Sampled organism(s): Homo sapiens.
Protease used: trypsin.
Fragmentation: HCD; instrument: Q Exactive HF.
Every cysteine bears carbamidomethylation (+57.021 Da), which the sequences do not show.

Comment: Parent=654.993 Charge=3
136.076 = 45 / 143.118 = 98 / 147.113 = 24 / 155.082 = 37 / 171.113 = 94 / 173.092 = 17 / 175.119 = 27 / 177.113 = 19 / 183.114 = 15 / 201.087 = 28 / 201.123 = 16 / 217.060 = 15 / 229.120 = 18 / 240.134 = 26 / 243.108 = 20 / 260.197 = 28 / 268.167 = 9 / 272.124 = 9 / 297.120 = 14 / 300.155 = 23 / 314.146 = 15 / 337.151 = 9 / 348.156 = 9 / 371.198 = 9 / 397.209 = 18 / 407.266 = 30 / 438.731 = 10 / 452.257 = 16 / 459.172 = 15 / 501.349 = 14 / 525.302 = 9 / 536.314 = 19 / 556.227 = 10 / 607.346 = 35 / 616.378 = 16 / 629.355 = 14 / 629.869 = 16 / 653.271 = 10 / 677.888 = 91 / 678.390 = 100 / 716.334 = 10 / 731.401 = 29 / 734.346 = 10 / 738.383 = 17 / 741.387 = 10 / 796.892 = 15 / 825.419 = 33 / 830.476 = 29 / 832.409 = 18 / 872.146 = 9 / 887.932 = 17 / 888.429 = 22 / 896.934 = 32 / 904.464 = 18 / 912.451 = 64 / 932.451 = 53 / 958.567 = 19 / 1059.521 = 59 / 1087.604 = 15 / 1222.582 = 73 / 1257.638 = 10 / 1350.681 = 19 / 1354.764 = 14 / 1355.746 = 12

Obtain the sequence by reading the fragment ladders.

Precursor at m/z 654.993 and 3+, hence neutral mass 1961.957 Da.

Reading from the C-terminal end, the y series starts at water plus a proton (19.018):
y1 147.113: +128.095 = K
y2 260.197: +113.084 = L/I
y3 407.266: +147.069 = F
y4 536.314: +129.048 = E
y5 607.346: +71.032 = A
y6 738.383: +131.037 = M
y7 825.419: +87.036 = S
y8 912.451: +87.032 = S
y9 1059.521: +147.070 = F
y10 1222.582: +163.061 = Y
y11 1350.681: +128.099 = K
From the last y ion to the whole peptide (MH+): 612.28 = an unresolved gap

b series, read from the N-terminus, beginning at a proton (1.007):
b2 171.113: +170.106 = tentatively A + V, or G + L/I, order unknown
b3 300.155: +129.042 = E
b4 371.198: +71.043 = A
b? 741.387: +370.189 = an unresolved gap

The complement of y 1350.681 lies 242.09 from b 371.198: tentatively N + Q, order unknown

From these steps alone: [170.106 Da]EA[242.09 Da]KYFSSMAEFLK. Read L as L or I.

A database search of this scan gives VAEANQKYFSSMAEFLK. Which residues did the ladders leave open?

VA weighs 170.106, for the gap of 170.106.
NQ weighs 242.102, for the gap of 242.09.
Total: 1961.956 Da calculated, 1961.957 Da from the precursor.

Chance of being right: 99%
Ions assigned:
136.076,imm. Y
143.118,a(2)
147.113,y(1)
171.113,b(2)
173.092,int. AE-CO
201.087,int. AE
243.108,int. NQ
260.197,y(2)
272.124,int. AEA
300.155,b(3)
314.146,int. ANQ
348.156,int. AEF
371.198,b(4)
407.266,y(3)
536.314,y(4)
607.346,y(5)
738.383,y(6)
741.387,b(7)
796.892,y(13)^2
825.419,y(7)
832.409,y(14)^2
887.932,y(15)-H2O^2
888.429,y(15)-NH3^2
896.934,y(15)^2
912.451,y(8)
932.451,y(16)^2
1059.521,y(9)
1222.582,y(10)
1350.681,y(11)